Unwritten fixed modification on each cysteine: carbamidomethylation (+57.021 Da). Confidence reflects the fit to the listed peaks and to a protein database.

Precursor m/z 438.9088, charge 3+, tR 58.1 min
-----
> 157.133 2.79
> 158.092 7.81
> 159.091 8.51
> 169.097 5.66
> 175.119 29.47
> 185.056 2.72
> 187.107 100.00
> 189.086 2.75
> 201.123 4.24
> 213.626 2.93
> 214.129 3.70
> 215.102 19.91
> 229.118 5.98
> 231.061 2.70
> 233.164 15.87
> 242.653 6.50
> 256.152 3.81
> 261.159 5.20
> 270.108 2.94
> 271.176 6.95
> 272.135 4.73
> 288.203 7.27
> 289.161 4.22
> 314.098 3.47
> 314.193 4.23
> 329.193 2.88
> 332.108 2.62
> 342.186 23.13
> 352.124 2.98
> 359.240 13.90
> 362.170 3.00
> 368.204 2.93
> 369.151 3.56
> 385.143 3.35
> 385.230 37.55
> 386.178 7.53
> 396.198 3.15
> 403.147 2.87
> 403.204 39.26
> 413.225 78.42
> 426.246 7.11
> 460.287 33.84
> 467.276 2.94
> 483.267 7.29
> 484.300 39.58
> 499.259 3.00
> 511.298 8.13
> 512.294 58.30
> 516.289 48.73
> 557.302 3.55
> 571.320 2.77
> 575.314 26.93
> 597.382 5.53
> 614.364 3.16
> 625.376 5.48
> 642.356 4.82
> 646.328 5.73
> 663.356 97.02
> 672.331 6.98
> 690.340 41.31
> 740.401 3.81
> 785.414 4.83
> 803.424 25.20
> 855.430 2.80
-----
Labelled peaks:
413.225 b4
512.294 b5
690.340 y6
484.300 a5
385.230 a4
460.287 y4
175.119 y1
575.314 y5
803.424 y7
342.186 b3
359.240 y3
158.092 y1-17
288.203 y2
672.331 y6-18
271.176 y2-17
229.118 internal LD
597.382 a6
625.376 b6
785.414 y7-18
201.123 internal LD-28
314.193 a3
740.401 b7
214.129 b2
557.302 y5-18
314.098 internal DDT-18
396.198 b4-17
403.147 internal DDTA
855.430 b8
231.061 internal DD
332.108 internal DDT
Proposed sequence: RGQAVLDDTALR - very strong, 99%
Modified residues: none | Molecular formula: C54H95N19O19 | Monoisotopic mass: 1313.7052 Da | Share of listed intensity explained: 53% | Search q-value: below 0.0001 | Organism: Ruegeria pomeroyi
Probable co-eluting peptide: DVFLNNR, 2+, precursor 439.23. Ions: b2 215.102, y2 289.161, b3 362.170, y3 403.204, y4 516.289, y5 663.356

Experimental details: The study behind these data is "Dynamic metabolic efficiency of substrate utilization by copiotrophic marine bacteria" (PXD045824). Organisms in this study: Alteromonas macleodii and Ruegeria pomeroyi DSS-3. Recorded for this sample: strain: DSS-3; material: cells; medium: acetate. The digestion used trypsin. Instrument for these spectra: Orbitrap Fusion.